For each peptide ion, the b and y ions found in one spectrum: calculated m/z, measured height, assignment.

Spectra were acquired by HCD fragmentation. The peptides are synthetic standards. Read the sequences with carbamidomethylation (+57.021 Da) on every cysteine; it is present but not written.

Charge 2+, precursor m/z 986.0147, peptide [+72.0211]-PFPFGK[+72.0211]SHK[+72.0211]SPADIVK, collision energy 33
-----
[147.11, 83] [y1]
[170.08, 100] [b1]
[246.18, 54] [y2]
[317.15, 47] [b2]
[359.27, 30] [y3]
[414.20, 24] [b3]
[642.38, 35] [y6]
[729.41, 48] [y7]
[827.94, 76] [y14++]
[929.53, 27] [y8]
[1066.59, 16] [y9]
[1153.62, 46] [y10]
[1242.62, 29] [b9]
[1410.76, 25] [y12]
[1612.76, 34] [b13]
[1654.88, 22] [y14]
[1801.95, 18] [y15]
-----

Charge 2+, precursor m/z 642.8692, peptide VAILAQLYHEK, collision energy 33
-----
[147.11, 26] [y1]
[171.11, 52] [b2]
[276.16, 5] [y2]
[284.20, 53] [b3]
[397.28, 5] [b4]
[413.21, 43] [y3]
[444.73, 11] [y7++]
[501.27, 13] [y8++]
[557.82, 9] [y9++]
[576.28, 27] [y4]
[593.33, 7] [y10++]
[689.36, 26] [y5]
[817.42, 30] [y6]
[888.46, 100] [y7]
[1001.54, 85] [y8]
[1114.63, 24] [y9]
[1185.66, 12] [y10]
-----

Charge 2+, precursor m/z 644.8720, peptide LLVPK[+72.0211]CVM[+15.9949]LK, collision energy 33
-----
[147.11, 19] [y1]
[227.18, 100] [b2]
[260.20, 4] [y2]
[326.24, 5] [b3]
[333.67, 4] [y5++]
[407.23, 8] [y3]
[433.73, 2] [y6++]
[506.30, 5] [y4]
[666.33, 2] [y5]
-----